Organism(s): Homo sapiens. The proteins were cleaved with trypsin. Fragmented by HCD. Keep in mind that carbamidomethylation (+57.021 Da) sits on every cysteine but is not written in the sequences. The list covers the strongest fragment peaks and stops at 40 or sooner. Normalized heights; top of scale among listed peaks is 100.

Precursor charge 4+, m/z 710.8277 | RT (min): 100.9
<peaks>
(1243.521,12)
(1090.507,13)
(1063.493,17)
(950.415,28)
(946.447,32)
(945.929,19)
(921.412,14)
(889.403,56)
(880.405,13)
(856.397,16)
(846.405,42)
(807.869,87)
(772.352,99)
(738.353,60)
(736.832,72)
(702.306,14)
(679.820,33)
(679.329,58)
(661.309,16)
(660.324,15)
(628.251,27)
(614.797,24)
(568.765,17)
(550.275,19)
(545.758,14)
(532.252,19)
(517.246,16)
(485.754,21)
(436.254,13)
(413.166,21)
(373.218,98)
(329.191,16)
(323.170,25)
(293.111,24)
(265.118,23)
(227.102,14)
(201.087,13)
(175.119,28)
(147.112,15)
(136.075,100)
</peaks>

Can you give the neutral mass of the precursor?
2839.282 Da; that is (m/z − 1.00728) times 4.

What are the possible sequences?
GPEESQPPQLYAADEEEAPGTRDPTR (confidence 0.99)

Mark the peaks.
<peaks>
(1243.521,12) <unknown>
(1090.507,13) <unknown>
(1063.493,17) <b10>
(950.415,28) <b9>
(946.447,32) <unknown>
(945.929,19) <y17^2+>
(921.412,14) <unknown>
(889.403,56) <y16^2+>
(880.405,13) <y16-H2O^2+>
(856.397,16) <unknown>
(846.405,42) <unknown>
(807.869,87) <y15^2+>
(772.352,99) <y14^2+>
(738.353,60) <y20^3+>
(736.832,72) <y13^2+>
(702.306,14) <unknown>
(679.820,33) <unknown>
(679.329,58) <y12^2+>
(661.309,16) <unknown>
(660.324,15) <unknown>
(628.251,27) <b6>
(614.797,24) <y11^2+>
(568.765,17) <unknown>
(550.275,19) <y10^2+>
(545.758,14) <unknown>
(532.252,19) <unknown>
(517.246,16) <unknown>
(485.754,21) <y9^2+>
(436.254,13) <PPQL internal>
(413.166,21) <b4>
(373.218,98) <y3>
(329.191,16) <unknown>
(323.170,25) <QPP internal>
(293.111,24) <unknown>
(265.118,23) <unknown>
(227.102,14) <PE internal>
(201.087,13) <EA internal>
(175.119,28) <y1>
(147.112,15) <unknown>
(136.075,100) <imm(Y)>
</peaks>

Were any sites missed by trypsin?
1 left uncut: after R22.

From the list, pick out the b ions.
b4, b6, b9 and b10.